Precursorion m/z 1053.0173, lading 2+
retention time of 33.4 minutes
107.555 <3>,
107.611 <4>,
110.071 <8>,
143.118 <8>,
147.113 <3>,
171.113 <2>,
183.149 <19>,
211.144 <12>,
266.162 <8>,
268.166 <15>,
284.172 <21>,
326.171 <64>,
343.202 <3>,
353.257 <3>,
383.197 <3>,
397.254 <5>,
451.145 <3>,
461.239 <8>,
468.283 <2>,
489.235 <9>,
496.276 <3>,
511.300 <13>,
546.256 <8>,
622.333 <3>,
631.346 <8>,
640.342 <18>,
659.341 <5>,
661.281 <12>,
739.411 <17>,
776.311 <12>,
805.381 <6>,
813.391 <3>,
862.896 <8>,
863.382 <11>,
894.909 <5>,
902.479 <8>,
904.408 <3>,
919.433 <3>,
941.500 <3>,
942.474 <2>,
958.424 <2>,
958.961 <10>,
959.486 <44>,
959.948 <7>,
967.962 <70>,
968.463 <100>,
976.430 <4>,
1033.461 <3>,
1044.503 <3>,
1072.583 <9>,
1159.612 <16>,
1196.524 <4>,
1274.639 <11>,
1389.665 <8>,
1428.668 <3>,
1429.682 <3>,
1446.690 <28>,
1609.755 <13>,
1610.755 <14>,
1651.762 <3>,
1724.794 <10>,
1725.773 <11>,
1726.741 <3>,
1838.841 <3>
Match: GLPLDYGDDSLGYVENIHK [0.99]
Mods: none
Molecular formula: C94H141N23O32
Explained intensity: 87%
Protein match: Citrate synthase (Celly_2176, F0RF22)
Residues: 181-199
Species: Cellulophaga lytica
Precursor neutral mass: 2104.020 Da
Annotated peaks: {"968.463": "y17++ M+1", "967.962": "y17++", "326.171": "internal-PLD", "959.486": "y8", "1446.690": "y13", "284.172": "y2", "183.149": "internal-LP-CO", "640.342": "y5", "739.411": "y6", "1159.612": "y10", "268.166": "b3", "1610.755": "y14 M+1", "1609.755": "y14", "511.300": "y4", "211.144": "internal-LP", "661.281": "internal-PLDYGD", "1274.639": "y11", "1724.794": "y15", "958.961": "y17-H2O++", "489.235": "internal-PLDY", "1072.583": "y9", "110.071": "H immonium", "902.479": "y7", "1389.665": "y12", "143.118": "a2", "266.162": "y2-H2O", "631.346": "a6", "546.256": "internal-PLDYG", "862.896": "y15++", "805.381": "y14++", "659.341": "b6", "397.254": "y3", "496.276": "b5", "451.145": "internal-DYGD", "1033.461": "b10", "1429.682": "y13-H2O M+1", "1044.503": "prec-NH3++", "147.113": "y1", "919.433": "y16++", "622.333": "y5-H2O", "1428.668": "y13-H2O", "171.113": "b2", "468.283": "a5", "942.474": "y8-NH3"}

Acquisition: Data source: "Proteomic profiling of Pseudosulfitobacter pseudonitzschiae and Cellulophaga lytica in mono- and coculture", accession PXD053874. Species in the dataset: Cellulophaga lytica and Pseudosulfitobacter pseudonitzschiae. Sample details: material: cells from agar colonies; medium: RMAR agar (1.2% agar). The proteins had been digested by trypsin. These are HCD spectra acquired on Orbitrap Exploris 480.